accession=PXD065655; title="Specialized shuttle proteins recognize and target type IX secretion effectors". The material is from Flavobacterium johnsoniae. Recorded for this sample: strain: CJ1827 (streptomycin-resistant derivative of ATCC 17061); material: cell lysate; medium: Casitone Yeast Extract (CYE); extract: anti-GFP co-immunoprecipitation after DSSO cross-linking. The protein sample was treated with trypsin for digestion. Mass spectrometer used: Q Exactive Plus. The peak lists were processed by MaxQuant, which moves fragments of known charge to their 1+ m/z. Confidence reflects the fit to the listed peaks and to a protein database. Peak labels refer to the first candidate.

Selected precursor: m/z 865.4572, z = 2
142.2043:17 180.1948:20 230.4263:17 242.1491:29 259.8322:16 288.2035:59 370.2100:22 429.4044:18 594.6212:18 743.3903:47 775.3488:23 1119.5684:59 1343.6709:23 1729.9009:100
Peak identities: 288.2035 y2; 1119.5684 y10; 242.1491 b2; 370.2100 b3; 1343.6709 y12-NH3; 1729.9009 parent
Ranked matches:
1. LQQQIESGVSEKDIR (good, 90%)
Molecular formula: C72H124N22O27 | Mass error: -0.5 ppm | Explained intensity: 62% | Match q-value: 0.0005 | Precursor neutral mass: 1728.900 Da